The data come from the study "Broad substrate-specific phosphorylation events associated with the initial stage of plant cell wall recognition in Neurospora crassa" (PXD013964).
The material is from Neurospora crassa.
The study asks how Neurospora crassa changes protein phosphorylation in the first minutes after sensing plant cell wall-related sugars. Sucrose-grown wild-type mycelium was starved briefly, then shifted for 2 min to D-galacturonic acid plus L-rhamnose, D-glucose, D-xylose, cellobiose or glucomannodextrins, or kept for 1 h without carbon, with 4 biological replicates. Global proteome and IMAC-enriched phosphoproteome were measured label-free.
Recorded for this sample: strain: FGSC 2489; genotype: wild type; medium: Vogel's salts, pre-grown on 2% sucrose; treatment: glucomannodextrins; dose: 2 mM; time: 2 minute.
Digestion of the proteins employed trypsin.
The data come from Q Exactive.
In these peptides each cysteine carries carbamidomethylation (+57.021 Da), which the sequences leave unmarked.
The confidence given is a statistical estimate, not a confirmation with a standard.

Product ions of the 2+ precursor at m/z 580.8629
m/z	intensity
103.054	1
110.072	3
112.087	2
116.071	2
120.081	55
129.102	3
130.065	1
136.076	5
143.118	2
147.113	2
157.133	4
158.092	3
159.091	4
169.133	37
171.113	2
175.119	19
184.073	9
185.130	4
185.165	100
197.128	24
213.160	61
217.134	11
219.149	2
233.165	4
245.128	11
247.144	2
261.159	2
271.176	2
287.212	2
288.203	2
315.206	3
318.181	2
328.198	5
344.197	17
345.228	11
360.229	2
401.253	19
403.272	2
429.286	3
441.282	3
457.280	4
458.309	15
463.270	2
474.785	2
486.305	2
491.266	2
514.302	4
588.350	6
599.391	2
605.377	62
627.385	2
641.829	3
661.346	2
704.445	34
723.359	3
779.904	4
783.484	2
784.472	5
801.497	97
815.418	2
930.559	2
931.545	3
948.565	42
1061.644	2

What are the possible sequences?
VIFPVFLGLR
Certainty: firm, 99%

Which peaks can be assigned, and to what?
a2 = 185.165; y7 = 801.497; y5 = 605.377; b2 = 213.160; F immonium = 120.081; y8 = 948.565; int PV-CO = 169.133; y6 = 704.445; int PV = 197.128; y1 = 175.119; y7^2 = 401.253; int FPV = 344.197; y4 = 458.309; y3 = 345.228; int FP-CO = 217.134; int FP = 245.128; y5-NH3 = 588.350; y3-NH3 = 328.198; y7-NH3 = 784.472; int IF-CO = 233.165; int PVFLG = 514.302; b4 = 457.280; y1-NH3 = 158.092; y4-NH3 = 441.282; y8-NH3 = 931.545; a4 = 429.286; int FLG = 318.181; int IF = 261.159; y9 = 1061.644; int FPVF = 491.266; y2 = 288.203; y8^2 = 474.785; int LG-CO = 143.118; int VF = 247.144; b3 = 360.229; int PVFLGL = 627.385; y2-NH3 = 271.176; R-NH3 immonium = 112.087; int LG = 171.113; int VF-CO = 219.149

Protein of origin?
Aminopeptidase (NCU09228, Q7S394), residues 596 to 605.

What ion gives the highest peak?
The signal at m/z 185.165 corresponds to a2, namely the first 2 residues (VI), charge 1+, minus CO.

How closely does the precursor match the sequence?
The expected m/z is 580.8632, making the error -0.4 ppm.

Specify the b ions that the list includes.
b2, b3 and b4.